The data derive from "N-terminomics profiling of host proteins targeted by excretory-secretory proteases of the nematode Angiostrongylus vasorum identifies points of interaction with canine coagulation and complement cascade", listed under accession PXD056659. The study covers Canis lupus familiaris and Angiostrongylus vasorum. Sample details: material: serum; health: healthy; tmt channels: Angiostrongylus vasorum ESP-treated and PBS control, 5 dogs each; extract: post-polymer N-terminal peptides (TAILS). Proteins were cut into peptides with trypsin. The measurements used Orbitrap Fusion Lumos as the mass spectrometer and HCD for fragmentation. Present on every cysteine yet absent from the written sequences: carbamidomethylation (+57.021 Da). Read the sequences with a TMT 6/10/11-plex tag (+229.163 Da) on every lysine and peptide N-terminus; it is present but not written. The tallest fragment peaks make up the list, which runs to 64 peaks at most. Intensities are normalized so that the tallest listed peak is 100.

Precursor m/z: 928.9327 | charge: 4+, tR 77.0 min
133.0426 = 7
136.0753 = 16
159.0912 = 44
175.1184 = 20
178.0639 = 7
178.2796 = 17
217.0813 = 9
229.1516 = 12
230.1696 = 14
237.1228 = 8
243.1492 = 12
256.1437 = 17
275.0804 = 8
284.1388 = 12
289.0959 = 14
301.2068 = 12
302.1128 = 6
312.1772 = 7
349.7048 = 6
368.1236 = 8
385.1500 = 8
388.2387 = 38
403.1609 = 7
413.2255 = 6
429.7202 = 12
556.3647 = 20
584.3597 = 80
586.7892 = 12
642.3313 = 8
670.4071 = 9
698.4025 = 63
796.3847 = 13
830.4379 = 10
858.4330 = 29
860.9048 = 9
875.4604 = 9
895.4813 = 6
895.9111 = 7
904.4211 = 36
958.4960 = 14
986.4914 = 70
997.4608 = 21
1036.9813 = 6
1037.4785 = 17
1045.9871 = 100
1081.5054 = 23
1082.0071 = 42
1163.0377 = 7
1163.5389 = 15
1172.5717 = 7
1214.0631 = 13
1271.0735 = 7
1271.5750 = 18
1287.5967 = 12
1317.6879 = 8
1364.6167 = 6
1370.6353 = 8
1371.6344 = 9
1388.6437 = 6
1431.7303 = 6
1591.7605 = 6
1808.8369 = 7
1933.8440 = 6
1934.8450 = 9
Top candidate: ASPVNCQWDTYAPWSECNGCTKTQTHR
Posterior probability: 99%
Molecular formula: C152[13C]8H240N44[15N]2O50S3
Calculated monoisotopic mass: 3711.7023 Da
Bond coverage: 21 of 26
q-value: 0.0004
Measured neutral mass: 3711.702 Da
Annotation:
y1 175.1184
y2 312.1772
y3 413.2255
y5 642.3313
y9 1317.6879
y10 1431.7303
y11 1591.7605
y11++ 796.3847
y12++ 860.9048
y13++ 904.4211
y14++ 997.4608
y15++ 1045.9871
y16++ 1081.5054
y17++ 1163.0377
y19++ 1271.0735
b1 301.2068
b2 388.2387
b4 584.3597
b5 698.4025
b6 858.4330
b7 986.4914
b8 1172.5717
b9 1287.5967
b10 1388.6437
y13-NH3++ 895.9111
y15-H2O++ 1036.9813
y15-NH3++ 1037.4785
b10-H2O 1370.6353
a4 556.3647
a5 670.4071
a6 830.4379
a7 958.4960
int DT 217.0813
int PW-CO 256.1437
int NC 275.0804
int PW 284.1388
int CQ 289.0959
int WD 302.1128
int WDT-H2O 385.1500
int WDT 403.1609
Imm-C(cam) 133.0426
Imm-Y 136.0753
Imm-W 159.0912
intact tag 230.1696
y16++ M+1 1082.0071
y17++ M+1 1163.5389
y19++ M+1 1271.5750
b10-H2O M+1 1371.6344